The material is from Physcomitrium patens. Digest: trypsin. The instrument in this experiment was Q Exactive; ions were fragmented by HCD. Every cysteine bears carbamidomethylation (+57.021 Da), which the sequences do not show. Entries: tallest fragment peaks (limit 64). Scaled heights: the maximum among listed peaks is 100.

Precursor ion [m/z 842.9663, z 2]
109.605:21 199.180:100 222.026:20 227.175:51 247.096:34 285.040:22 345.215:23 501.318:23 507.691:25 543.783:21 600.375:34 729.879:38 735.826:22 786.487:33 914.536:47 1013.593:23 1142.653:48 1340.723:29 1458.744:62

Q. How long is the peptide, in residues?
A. The peptide has 15 residues.

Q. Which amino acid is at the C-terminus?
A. Lysine (K)

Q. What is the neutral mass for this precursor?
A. 1683.918 Da, i.e. (m/z − 1.00728) × 2.

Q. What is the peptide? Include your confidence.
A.
1) IINSDEVQSVVRPTK: 0.99

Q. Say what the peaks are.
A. 345.215 = y3, 501.318 = y4, 600.375 = y5, 786.487 = y7, 914.536 = y8, 1013.593 = y9, 1142.653 = y10, 1458.744 = y13, 729.879 = y13++, 227.175 = b2, 1340.723 = b12, 199.180 = a2

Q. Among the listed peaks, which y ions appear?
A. y3, y4, y5, y7, y8, y9, y10 and y13.